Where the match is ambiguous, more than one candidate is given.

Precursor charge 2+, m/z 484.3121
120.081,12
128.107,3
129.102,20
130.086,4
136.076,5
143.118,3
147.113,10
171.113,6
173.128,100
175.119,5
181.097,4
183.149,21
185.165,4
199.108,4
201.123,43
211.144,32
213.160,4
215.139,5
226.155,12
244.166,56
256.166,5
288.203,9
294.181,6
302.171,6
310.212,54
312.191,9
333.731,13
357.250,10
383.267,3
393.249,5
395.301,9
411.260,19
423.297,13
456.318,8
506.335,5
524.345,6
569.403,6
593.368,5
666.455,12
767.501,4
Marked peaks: 129.102 y1-H2O | 130.086 y1-NH3 | 147.113 y1 | 171.113 internal-TP-CO | 173.128 a2 | 181.097 internal-TP-H2O | 183.149 internal-PI-CO | 185.165 internal-IV-CO | 199.108 internal-TP | 201.123 b2 | 211.144 internal-PI | 213.160 internal-IV | 215.139 internal-LT | 226.155 y2-H2O | 244.166 y2 | 294.181 internal-LTP-H2O | 302.171 b3 | 310.212 internal-PIV | 312.191 internal-LTP | 333.731 y6^2 | 357.250 y3 | 411.260 internal-TPIV | 423.297 internal-PIVI | 456.318 y4 | 569.403 y5 | 593.368 b6-H2O | 666.455 y6 | 767.501 y7
Call: SLTPIVIPK
ID confidence: 0.99
Other candidates: none found
Formula: C46H82N10O12 | Matched intensity: 87% | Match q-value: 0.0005 | Observed mass: 966.610 Da | Cleavage: one end was not made by the enzyme | Order not shown by the fragments: S1-L2

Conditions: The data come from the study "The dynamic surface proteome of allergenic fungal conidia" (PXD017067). Sample details: organism: Alternaria alternata; material: resting conidia. Protease: trypsin. The experiment used Q Exactive as its mass spectrometer.